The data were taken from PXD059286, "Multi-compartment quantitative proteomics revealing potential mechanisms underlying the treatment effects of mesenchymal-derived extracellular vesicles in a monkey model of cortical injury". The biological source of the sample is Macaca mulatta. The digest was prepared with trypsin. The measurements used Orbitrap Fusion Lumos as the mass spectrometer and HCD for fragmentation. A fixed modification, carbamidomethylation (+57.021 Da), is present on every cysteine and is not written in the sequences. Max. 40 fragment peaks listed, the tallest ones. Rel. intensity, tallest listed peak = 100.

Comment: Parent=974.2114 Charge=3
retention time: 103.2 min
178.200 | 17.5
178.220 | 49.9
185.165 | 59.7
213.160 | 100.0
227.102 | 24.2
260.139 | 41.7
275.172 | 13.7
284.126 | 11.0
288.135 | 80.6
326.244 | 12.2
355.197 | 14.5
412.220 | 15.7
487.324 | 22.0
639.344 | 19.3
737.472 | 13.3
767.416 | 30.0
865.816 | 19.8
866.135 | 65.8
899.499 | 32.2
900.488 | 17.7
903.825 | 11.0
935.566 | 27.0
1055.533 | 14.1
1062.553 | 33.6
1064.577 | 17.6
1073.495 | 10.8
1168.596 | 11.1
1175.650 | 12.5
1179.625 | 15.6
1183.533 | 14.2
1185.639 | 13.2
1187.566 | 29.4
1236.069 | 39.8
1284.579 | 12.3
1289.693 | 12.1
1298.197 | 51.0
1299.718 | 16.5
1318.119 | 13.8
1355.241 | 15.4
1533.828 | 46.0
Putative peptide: LVIPEGKQVFLYPEKDEPTHILNIK
Match probability: 90%
Not ruled out: none
PTMs: none | Observed mass: 2919.612 Da
Peaks accounted for:
ion	m/z
a2	185.165
b2	213.160
internal PEG	284.126
b3	326.244
internal PEK	355.197
internal PEGK	412.220
y4	487.324
internal PEGKQV	639.344
y6	737.472
y13^2	767.416
y8	935.566
y22^2	1298.197
y13	1533.828